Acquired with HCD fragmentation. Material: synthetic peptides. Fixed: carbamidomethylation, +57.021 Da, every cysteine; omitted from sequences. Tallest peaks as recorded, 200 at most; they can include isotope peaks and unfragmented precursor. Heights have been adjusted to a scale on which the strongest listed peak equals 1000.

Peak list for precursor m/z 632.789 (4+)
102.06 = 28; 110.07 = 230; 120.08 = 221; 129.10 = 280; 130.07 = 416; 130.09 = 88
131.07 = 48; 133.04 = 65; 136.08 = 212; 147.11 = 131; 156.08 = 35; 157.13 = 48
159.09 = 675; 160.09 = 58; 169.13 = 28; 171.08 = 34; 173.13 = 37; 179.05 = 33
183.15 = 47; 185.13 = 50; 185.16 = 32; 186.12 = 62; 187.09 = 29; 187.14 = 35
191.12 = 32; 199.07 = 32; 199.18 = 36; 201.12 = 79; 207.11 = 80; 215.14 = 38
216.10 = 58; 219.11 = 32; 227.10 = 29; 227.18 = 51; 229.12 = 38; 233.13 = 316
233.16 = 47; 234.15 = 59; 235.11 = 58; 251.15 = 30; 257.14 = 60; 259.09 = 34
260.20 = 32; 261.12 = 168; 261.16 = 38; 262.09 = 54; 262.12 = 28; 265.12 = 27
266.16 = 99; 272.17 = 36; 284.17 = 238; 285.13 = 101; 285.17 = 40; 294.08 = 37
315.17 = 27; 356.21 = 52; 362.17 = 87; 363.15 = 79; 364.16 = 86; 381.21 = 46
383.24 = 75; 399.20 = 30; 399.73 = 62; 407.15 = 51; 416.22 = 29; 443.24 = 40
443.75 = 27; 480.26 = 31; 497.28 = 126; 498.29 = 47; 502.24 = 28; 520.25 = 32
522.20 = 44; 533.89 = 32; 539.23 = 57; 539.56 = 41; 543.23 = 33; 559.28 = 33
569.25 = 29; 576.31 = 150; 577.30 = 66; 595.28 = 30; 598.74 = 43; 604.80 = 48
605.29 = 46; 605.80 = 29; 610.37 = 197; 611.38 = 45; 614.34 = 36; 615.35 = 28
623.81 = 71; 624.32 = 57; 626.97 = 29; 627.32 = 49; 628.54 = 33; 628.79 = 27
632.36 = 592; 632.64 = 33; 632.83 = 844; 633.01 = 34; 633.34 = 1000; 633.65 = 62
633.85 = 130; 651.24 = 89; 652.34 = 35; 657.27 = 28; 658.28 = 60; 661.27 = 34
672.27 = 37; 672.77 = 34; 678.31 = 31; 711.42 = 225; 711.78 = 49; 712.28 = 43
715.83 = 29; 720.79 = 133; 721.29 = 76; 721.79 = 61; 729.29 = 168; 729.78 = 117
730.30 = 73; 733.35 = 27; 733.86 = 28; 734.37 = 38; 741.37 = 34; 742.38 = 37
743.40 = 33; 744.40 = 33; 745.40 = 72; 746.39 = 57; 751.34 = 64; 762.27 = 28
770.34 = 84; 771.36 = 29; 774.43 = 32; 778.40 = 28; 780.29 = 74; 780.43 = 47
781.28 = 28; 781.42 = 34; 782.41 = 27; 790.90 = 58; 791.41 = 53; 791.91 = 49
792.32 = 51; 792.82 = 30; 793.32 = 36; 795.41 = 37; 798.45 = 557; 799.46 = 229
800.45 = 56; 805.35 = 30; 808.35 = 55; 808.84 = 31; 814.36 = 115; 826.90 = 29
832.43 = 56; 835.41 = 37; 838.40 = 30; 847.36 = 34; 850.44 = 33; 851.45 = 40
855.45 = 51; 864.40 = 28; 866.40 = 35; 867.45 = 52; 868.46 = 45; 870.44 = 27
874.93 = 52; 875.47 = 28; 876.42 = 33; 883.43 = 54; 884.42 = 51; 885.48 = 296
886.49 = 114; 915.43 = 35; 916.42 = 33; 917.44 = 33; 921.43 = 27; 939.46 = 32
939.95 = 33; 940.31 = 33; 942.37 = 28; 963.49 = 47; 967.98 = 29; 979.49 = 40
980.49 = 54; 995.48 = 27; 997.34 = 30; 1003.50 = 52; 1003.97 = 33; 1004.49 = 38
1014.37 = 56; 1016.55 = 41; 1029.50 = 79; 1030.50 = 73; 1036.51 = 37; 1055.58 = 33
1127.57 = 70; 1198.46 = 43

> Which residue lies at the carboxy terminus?
Lysine [K].

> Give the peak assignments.
147.11 = y1 +K, 284.17 = y2 +H, 383.24 = y3 +V, 497.28 = y4 +N, 610.37 = y5 +L, 711.42 = y6 +T, 356.21 = y6(2+), 798.45 = y7 +S, 399.73 = y7(2+), 885.48 = y8 +S, 443.24 = y8(2+), 874.93 = y15(2+), 939.46 = y16(2+) +E, 1003.97 = y17(2+) +E, 261.12 = b2 +PY, 362.17 = b3 +T, 522.20 = b4 +C, 651.24 = b5 +E, 780.29 = b6 +E, 940.31 = b7 +C, 997.34 = b8 +G, 598.74 = b10(2+) +KA, 672.27 = b11(2+) +F, 729.29 = b12(2+) +N, 129.10 = y1-H2O, 130.09 = y1-NH3, 266.16 = y2-H2O, 480.26 = y4-NH3, 780.43 = y7-H2O, 781.42 = y7-NH3, 868.46 = y8-NH3, 762.27 = b6-H2O, 720.79 = b12-NH3(2+), 233.13 = a2, 628.54 = prec-NH3(4+), 186.12 = int. GK, 187.14 = int. TL-CO, 191.12 = int. AF-CO, 215.14 = int. TL, 219.11 = int. AF, 259.09 = int. EE, 262.09 = int. TC, 265.12 = int. YT, 102.06 = E immonium, 110.07 = H immonium, 120.08 = F immonium, 133.04 = C(cam) immonium, 136.08 = Y immonium, 159.09 = W immonium, 160.09 = W immonium+i, 285.17 = y2+i, 443.75 = y8(2+)+i, 498.29 = y4+i, 611.38 = y5+i, 672.77 = b11(2+)+i, 721.29 = b12-NH3(2+)+i, 721.79 = b12-NH3(2+)+2i, 799.46 = y7+i, 886.49 = y8+i, 939.95 = y16(2+)+i

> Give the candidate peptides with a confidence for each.
- PYTCEECGKAFNWSSTLNVHK - 99%

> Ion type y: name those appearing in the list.
y1, y2, y3, y4, y5, y6, y7, y8, y15, y16 and y17.